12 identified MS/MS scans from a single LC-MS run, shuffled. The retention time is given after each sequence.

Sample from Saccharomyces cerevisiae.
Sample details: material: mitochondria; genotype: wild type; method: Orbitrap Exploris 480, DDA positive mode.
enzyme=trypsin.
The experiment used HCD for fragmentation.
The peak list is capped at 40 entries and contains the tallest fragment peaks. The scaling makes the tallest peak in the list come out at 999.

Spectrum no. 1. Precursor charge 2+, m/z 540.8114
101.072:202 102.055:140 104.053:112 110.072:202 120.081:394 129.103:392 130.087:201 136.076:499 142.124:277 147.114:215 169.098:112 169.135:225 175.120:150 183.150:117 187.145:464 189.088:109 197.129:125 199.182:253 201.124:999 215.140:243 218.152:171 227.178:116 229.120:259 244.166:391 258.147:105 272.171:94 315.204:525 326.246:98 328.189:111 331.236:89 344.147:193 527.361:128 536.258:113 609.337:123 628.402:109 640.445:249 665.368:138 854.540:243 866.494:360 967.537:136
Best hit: LTSGLMFLAK
How sure: confident
Explained peaks:
101.072 202 ?
102.055 140 ?
104.053 112 immonium M
110.072 202 ?
120.081 394 immonium F
129.103 392 y1-H2O
130.087 201 y1-NH3
136.076 499 ?
142.124 277 ?
147.114 215 y1
169.098 112 ?
169.135 225 ?
175.120 150 ?
183.150 117 ?
187.145 464 a2
189.088 109 ?
197.129 125 b2-H2O
199.182 253 ?
201.124 999 y2-NH3
215.140 243 b2
218.152 171 y2
227.178 116 ?
229.120 259 ?
244.166 391 ?
258.147 105 int SGL
272.171 94 ?
315.204 525 ?
326.246 98 ?
328.189 111 ?
331.236 89 y3
344.147 193 ?
527.361 128 ?
536.258 113 ?
609.337 123 y5
628.402 109 ?
640.445 249 ?
665.368 138 ?
854.540 243 ?
866.494 360 y8
967.537 136 y9
Recorded at 60.2 min

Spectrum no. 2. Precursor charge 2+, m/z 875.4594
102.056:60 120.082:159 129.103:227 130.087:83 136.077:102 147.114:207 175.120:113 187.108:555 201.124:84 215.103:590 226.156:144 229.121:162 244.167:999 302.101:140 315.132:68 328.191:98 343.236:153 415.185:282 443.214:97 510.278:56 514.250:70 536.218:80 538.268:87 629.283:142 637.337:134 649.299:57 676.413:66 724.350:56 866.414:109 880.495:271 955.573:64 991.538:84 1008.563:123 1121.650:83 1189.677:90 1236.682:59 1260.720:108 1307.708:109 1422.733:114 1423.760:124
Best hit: DVIDADLQGFGYLVPK
How sure: confident
Explained peaks:
102.056 60 ?
120.082 159 immonium F
129.103 227 y1-H2O
130.087 83 y1-NH3
136.077 102 immonium Y
147.114 207 y1
175.120 113 ?
187.108 555 a2
201.124 84 int ID-CO
215.103 590 b2
226.156 144 y2-H2O
229.121 162 int ID
244.167 999 y2
302.101 140 int DAD
315.132 68 ?
328.191 98 b3
343.236 153 y3
415.185 282 int IDAD
443.214 97 b4
510.278 56 ?
514.250 70 b5
536.218 80 ?
538.268 87 ?
629.283 142 b6
637.337 134 ?
649.299 57 ?
676.413 66 y6
724.350 56 b7-H2O
866.414 109 ?
880.495 271 y8
955.573 64 ?
991.538 84 y9-NH3
1008.563 123 y9
1121.650 83 y10
1189.677 90 ?
1236.682 59 y11
1260.720 108 ?
1307.708 109 y12
1422.733 114 y13
1423.760 124 ?
Recorded at 85.4 min

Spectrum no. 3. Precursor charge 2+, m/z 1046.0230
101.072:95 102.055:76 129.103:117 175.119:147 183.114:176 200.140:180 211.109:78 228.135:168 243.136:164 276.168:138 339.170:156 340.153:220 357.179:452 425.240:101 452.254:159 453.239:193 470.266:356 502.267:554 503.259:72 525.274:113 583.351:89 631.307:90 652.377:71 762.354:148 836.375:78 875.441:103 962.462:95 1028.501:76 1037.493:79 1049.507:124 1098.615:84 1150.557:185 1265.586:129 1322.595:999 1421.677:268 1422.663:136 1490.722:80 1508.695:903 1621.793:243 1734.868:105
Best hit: QVELISVGDTSSLMEPETR
How sure: confident
Explained peaks:
101.072 95 a1
102.055 76 immonium E
129.103 117 ?
175.119 147 y1
183.114 176 ?
200.140 180 a2
211.109 78 b2-NH3
228.135 168 b2
243.136 164 int EL
276.168 138 y2
339.170 156 b3-H2O
340.153 220 b3-NH3
357.179 452 b3
425.240 101 ?
452.254 159 b4-H2O
453.239 193 b4-NH3
470.266 356 b4
502.267 554 y4
503.259 72 ?
525.274 113 ?
583.351 89 b5
631.307 90 y5
652.377 71 b6-H2O
762.354 148 y6
836.375 78 ?
875.441 103 y7
962.462 95 y8
1028.501 76 ?
1037.493 79 precursor-NH3++
1049.507 124 y9
1098.615 84 ?
1150.557 185 y10
1265.586 129 y11
1322.595 999 y12
1421.677 268 y13
1422.663 136 ?
1490.722 80 y14-H2O
1508.695 903 y14
1621.793 243 y15
1734.868 105 y16
Recorded at 61.1 min

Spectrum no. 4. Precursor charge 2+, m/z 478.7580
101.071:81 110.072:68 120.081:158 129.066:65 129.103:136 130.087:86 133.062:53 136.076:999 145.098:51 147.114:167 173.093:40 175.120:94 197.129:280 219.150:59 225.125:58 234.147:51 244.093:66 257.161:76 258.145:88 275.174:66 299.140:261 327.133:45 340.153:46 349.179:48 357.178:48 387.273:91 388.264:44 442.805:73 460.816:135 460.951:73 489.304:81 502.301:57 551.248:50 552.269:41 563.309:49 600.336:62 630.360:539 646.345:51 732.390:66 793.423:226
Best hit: [Gln->pyro-Glu]-QIDQTLQK
How sure: confident
Explained peaks:
101.071 81 immonium Q
110.072 68 ?
120.081 158 ?
129.066 65 ?
129.103 136 y1-H2O
130.087 86 y1-NH3
133.062 53 ?
136.076 999 ?
145.098 51 ?
147.114 167 y1
173.093 40 ?
175.120 94 ?
197.129 280 a2
219.150 59 ?
225.125 58 b2
234.147 51 ?
244.093 66 ?
257.161 76 y2-H2O
258.145 88 y2-NH3
275.174 66 y2
299.140 261 ?
327.133 45 ?
340.153 46 b3
349.179 48 ?
357.178 48 int IDQ
387.273 91 ?
388.264 44 y3
442.805 73 ?
460.816 135 ?
460.951 73 ?
489.304 81 y4
502.301 57 ?
551.248 50 b5-H2O
552.269 41 ?
563.309 49 ?
600.336 62 y5-NH3
630.360 539 ?
646.345 51 ?
732.390 66 y6
793.423 226 ?
Recorded at 30.0 min

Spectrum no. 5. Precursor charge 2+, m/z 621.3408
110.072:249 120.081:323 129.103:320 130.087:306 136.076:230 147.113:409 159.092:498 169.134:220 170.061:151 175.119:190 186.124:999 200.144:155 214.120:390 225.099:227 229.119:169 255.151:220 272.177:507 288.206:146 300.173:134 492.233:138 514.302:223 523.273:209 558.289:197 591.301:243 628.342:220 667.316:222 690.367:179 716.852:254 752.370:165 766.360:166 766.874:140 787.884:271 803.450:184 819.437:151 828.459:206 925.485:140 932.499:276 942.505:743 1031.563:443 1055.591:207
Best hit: WLNSLNPELR
How sure: confident
Explained peaks:
110.072 249 ?
120.081 323 ?
129.103 320 ?
130.087 306 ?
136.076 230 ?
147.113 409 ?
159.092 498 immonium W
169.134 220 ?
170.061 151 ?
175.119 190 y1
186.124 999 ?
200.144 155 ?
214.120 390 ?
225.099 227 ?
229.119 169 ?
255.151 220 ?
272.177 507 a2
288.206 146 y2
300.173 134 b2
492.233 138 ?
514.302 223 y4
523.273 209 ?
558.289 197 ?
591.301 243 ?
628.342 220 y5
667.316 222 ?
690.367 179 ?
716.852 254 ?
752.370 165 ?
766.360 166 ?
766.874 140 ?
787.884 271 ?
803.450 184 ?
819.437 151 ?
828.459 206 y7
925.485 140 y8-NH3
932.499 276 ?
942.505 743 y8
1031.563 443 ?
1055.591 207 y9
Recorded at 53.1 min

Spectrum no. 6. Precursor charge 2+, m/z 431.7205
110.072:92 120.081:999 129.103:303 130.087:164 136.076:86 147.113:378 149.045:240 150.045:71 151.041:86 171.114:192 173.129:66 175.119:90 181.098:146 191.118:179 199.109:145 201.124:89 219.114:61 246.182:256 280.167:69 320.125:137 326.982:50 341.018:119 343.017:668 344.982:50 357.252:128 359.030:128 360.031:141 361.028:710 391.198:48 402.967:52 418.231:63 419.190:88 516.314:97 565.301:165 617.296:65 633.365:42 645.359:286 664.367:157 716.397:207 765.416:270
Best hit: DNFEPLK
How sure: probable
Explained peaks:
110.072 92 ?
120.081 999 immonium F
129.103 303 y1-H2O
130.087 164 y1-NH3
136.076 86 ?
147.113 378 y1
149.045 240 ?
150.045 71 ?
151.041 86 ?
171.114 192 ?
173.129 66 ?
175.119 90 ?
181.098 146 ?
191.118 179 ?
199.109 145 ?
201.124 89 ?
219.114 61 ?
246.182 256 ?
280.167 69 ?
320.125 137 ?
326.982 50 ?
341.018 119 ?
343.017 668 ?
344.982 50 ?
357.252 128 y3
359.030 128 ?
360.031 141 ?
361.028 710 ?
391.198 48 ?
402.967 52 ?
418.231 63 ?
419.190 88 ?
516.314 97 ?
565.301 165 ?
617.296 65 ?
633.365 42 y5
645.359 286 ?
664.367 157 ?
716.397 207 ?
765.416 270 ?
Recorded at 29.5 min

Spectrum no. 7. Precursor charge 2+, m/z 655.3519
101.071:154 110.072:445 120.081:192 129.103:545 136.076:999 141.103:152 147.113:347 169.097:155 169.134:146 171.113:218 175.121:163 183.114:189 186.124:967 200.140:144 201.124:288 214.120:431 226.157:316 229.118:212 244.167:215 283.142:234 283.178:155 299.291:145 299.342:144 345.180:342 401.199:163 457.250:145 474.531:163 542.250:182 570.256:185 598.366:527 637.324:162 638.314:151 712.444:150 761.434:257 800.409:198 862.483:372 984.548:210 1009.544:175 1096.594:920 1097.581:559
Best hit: NVSFTYPTRPK
How sure: confident
Explained peaks:
101.071 154 ?
110.072 445 ?
120.081 192 immonium F
129.103 545 y1-H2O
136.076 999 immonium Y
141.103 152 ?
147.113 347 y1
169.097 155 ?
169.134 146 ?
171.113 218 ?
175.121 163 ?
183.114 189 ?
186.124 967 a2
200.140 144 ?
201.124 288 ?
214.120 431 b2
226.157 316 y2-H2O
229.118 212 ?
244.167 215 y2
283.142 234 b3-H2O
283.178 155 ?
299.291 145 ?
299.342 144 ?
345.180 342 ?
401.199 163 ?
457.250 145 ?
474.531 163 ?
542.250 182 ?
570.256 185 ?
598.366 527 y5
637.324 162 ?
638.314 151 ?
712.444 150 ?
761.434 257 y6
800.409 198 ?
862.483 372 y7
984.548 210 ?
1009.544 175 y8
1096.594 920 y9
1097.581 559 ?
Recorded at 26.9 min

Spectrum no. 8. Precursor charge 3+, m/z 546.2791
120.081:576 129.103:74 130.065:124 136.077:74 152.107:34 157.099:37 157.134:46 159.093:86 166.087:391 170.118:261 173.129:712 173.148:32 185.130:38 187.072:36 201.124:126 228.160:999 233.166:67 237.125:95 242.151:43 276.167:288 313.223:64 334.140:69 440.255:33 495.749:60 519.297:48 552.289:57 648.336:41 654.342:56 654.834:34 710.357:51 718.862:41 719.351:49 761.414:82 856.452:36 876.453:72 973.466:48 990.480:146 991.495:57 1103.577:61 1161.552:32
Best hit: SIEGFLNDLEKDTR
How sure: confident
Explained peaks:
120.081 576 immonium F
129.103 74 ?
130.065 124 ?
136.077 74 ?
152.107 34 ?
157.099 37 ?
157.134 46 ?
159.093 86 ?
166.087 391 ?
170.118 261 ?
173.129 712 a2
173.148 32 ?
185.130 38 ?
187.072 36 int EG
201.124 126 b2
228.160 999 ?
233.166 67 ?
237.125 95 ?
242.151 43 ?
276.167 288 y2
313.223 64 ?
334.140 69 int EGF
440.255 33 ?
495.749 60 y8++
519.297 48 y4
552.289 57 y9++
648.336 41 y5
654.342 56 y11++
654.834 34 ?
710.357 51 y12-NH3++
718.862 41 y12++
719.351 49 ?
761.414 82 y6
856.452 36 ?
876.453 72 y7
973.466 48 y8-NH3
990.480 146 y8
991.495 57 ?
1103.577 61 y9
1161.552 32 ?
Recorded at 73.6 min

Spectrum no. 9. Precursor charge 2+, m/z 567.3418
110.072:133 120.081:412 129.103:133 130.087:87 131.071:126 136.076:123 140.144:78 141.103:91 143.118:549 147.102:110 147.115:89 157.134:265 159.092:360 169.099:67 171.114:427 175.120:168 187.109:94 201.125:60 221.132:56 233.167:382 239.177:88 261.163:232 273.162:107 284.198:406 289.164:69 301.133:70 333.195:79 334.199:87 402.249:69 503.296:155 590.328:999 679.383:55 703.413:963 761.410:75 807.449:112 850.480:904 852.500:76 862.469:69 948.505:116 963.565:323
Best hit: GILFLSTINR
How sure: confident
Explained peaks:
110.072 133 ?
120.081 412 immonium F
129.103 133 ?
130.087 87 ?
131.071 126 ?
136.076 123 ?
140.144 78 ?
141.103 91 ?
143.118 549 a2
147.102 110 ?
147.115 89 ?
157.134 265 ?
159.092 360 ?
169.099 67 ?
171.114 427 b2
175.120 168 y1
187.109 94 ?
201.125 60 int LS
221.132 56 ?
233.167 382 int LF-CO
239.177 88 ?
261.163 232 int LF
273.162 107 ?
284.198 406 b3
289.164 69 y2
301.133 70 ?
333.195 79 ?
334.199 87 ?
402.249 69 y3
503.296 155 y4
590.328 999 y5
679.383 55 ?
703.413 963 y6
761.410 75 ?
807.449 112 ?
850.480 904 y7
852.500 76 ?
862.469 69 ?
948.505 116 ?
963.565 323 y8
Recorded at 66.7 min

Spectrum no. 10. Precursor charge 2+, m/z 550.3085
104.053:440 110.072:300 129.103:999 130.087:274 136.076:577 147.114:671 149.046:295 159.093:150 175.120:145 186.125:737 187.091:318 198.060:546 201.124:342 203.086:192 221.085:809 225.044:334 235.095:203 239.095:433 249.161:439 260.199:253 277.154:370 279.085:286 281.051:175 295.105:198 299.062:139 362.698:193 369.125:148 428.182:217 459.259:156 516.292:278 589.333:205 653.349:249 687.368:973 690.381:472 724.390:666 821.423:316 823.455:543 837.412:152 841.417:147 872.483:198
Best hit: YLVAHNINR
How sure: confident
Explained peaks:
104.053 440 ?
110.072 300 immonium H
129.103 999 ?
130.087 274 ?
136.076 577 immonium Y
147.114 671 ?
149.046 295 ?
159.093 150 ?
175.120 145 y1
186.125 737 ?
187.091 318 ?
198.060 546 ?
201.124 342 ?
203.086 192 ?
221.085 809 ?
225.044 334 ?
235.095 203 ?
239.095 433 ?
249.161 439 a2
260.199 253 ?
277.154 370 b2
279.085 286 ?
281.051 175 ?
295.105 198 ?
299.062 139 ?
362.698 193 y6++
369.125 148 ?
428.182 217 ?
459.259 156 ?
516.292 278 y4
589.333 205 ?
653.349 249 y5
687.368 973 ?
690.381 472 ?
724.390 666 y6
821.423 316 ?
823.455 543 y7
837.412 152 ?
841.417 147 ?
872.483 198 ?
Recorded at 12.8 min

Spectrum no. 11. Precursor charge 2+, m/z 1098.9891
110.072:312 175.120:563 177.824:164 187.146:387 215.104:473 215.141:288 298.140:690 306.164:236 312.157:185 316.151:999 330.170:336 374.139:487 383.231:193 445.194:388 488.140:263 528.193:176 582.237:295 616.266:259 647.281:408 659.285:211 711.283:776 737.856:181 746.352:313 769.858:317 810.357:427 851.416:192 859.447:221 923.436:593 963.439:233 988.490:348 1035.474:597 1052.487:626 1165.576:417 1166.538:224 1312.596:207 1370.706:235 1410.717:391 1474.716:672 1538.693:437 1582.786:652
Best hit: VDTIDDPEM[Oxidation]LELVEM[Oxidation]EMR
How sure: probable
Could also be: VDTIDDPEM[Oxidation]LELVEMEM[Oxidation]R (unlikely)
Explained peaks (best match):
110.072 312 ?
175.120 563 y1
177.824 164 ?
187.146 387 int TI-CO
215.104 473 b2
215.141 288 int TI
298.140 690 b3-H2O
306.164 236 y2
312.157 185 int DTI-H2O
316.151 999 b3
330.170 336 int DTI
374.139 487 int PEM[Oxidation]
383.231 193 ?
445.194 388 int DTID
488.140 263 ?
528.193 176 ?
582.237 295 y4
616.266 259 int PEM[Oxidation]LE
647.281 408 y5-CH4SO
659.285 211 b6
711.283 776 y5
737.856 181 y12-CH4SO++
746.352 313 y6-CH4SO
769.858 317 y12++
810.357 427 y6
851.416 192 ?
859.447 221 ?
923.436 593 y7
963.439 233 ?
988.490 348 ?
1035.474 597 ?
1052.487 626 y8
1165.576 417 y9
1166.538 224 ?
1312.596 207 y10
1370.706 235 ?
1410.717 391 ?
1474.716 672 ?
1538.693 437 y12
1582.786 652 ?
Recorded at 68.2 min

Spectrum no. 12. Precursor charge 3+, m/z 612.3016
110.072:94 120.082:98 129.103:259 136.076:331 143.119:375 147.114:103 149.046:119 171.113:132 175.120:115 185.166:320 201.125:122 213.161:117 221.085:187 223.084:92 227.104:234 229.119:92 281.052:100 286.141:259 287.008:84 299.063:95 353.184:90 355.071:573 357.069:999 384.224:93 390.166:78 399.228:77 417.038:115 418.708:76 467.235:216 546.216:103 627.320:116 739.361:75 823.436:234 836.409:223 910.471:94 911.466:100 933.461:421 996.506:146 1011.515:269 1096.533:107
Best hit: AVDLNPEYPPTYYHR
How sure: confident
Explained peaks:
110.072 94 immonium H
120.082 98 ?
129.103 259 ?
136.076 331 immonium Y
143.119 375 a2
147.114 103 ?
149.046 119 ?
171.113 132 b2
175.120 115 y1
185.166 320 ?
201.125 122 ?
213.161 117 ?
221.085 187 ?
223.084 92 ?
227.104 234 ?
229.119 92 ?
281.052 100 ?
286.141 259 b3
287.008 84 ?
299.063 95 ?
353.184 90 ?
355.071 573 ?
357.069 999 ?
384.224 93 ?
390.166 78 int PEY
399.228 77 b4
417.038 115 ?
418.708 76 y6++
467.235 216 y7++
546.216 103 ?
627.320 116 ?
739.361 75 b7
823.436 234 ?
836.409 223 y6
910.471 94 ?
911.466 100 ?
933.461 421 y7
996.506 146 ?
1011.515 269 ?
1096.533 107 b10
Recorded at 37.0 min